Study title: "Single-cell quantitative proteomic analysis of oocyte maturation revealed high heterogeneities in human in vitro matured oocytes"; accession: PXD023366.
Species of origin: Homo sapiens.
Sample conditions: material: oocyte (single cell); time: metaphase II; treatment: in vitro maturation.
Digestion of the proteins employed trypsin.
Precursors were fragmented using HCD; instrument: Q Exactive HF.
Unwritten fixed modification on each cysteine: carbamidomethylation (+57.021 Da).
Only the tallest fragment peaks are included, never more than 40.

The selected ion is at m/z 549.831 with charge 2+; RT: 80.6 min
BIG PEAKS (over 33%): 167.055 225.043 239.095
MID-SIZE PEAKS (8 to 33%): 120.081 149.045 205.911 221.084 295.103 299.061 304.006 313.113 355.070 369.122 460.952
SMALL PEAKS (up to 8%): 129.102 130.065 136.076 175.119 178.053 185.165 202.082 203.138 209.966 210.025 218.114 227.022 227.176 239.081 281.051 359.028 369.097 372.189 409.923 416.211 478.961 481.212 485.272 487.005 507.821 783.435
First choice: NSGLIGQLLIA (90%)
Mods: none
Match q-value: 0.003
From protein: D-ribitol-5-phosphate cytidylyltransferase (CRPPA, A4D126)
Location: 441-451
Residues the ladder does not order: N1-S2, G3-L4, G6-L8, I10-A11
Interpreted peaks: {"202.082": "b2", "203.138": "y2", "372.189": "b4", "485.272": "b5", "783.435": "b8"}